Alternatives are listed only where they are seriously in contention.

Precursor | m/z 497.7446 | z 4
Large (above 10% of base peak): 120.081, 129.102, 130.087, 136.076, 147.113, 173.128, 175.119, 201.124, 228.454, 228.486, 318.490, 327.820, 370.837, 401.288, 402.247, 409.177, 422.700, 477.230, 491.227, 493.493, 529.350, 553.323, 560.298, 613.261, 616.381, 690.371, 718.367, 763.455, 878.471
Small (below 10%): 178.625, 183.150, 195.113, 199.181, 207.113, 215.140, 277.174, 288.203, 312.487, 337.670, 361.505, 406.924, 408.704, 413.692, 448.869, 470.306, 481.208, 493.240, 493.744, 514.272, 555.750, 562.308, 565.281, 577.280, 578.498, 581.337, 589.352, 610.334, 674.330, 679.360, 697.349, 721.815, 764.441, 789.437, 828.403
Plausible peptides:
1. RREEEGSHEDFSQLLR (secure, 99%)
Formula: C82H130N28O30
Theoretical neutral mass: 1986.9508 Da
Share of listed intensity explained: 48%
Bonds covered: 9 of 15
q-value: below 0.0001
From protein: Isoform 2 of Nesprin-3 (SYNE3, Q6ZMZ3-2)
Protein's organism: Homo sapiens
Neutral mass: 1986.949 Da
Stretches of unproven order: R1-S7
Peak annotations: {"120.081": "immonium F", "175.119": "y1", "288.203": "y2", "327.820": "b8 3+", "370.837": "b9 3+", "401.288": "y3", "409.177": "b10 3+", "413.692": "b7-H2O 2+", "422.700": "b7 2+", "491.227": "b8 2+", "493.240": "prec-H2O 4+", "493.493": "prec-NH3 4+", "493.744": "prec-NH3 4+ isotope", "529.350": "y4", "555.750": "b9 2+", "613.261": "b10 2+", "616.381": "y5", "763.455": "y6", "878.471": "y7"}

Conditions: Source organism: Homo sapiens. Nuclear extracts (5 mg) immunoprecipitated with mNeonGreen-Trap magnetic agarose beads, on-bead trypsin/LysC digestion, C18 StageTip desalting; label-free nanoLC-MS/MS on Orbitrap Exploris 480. Sample details: strain: HEK-293T; material: nuclear extract; extract: mNeonGreen-Trap immunoprecipitation. Digestion: trypsin. The instrument in this experiment was Orbitrap Exploris 480; ions were fragmented by HCD.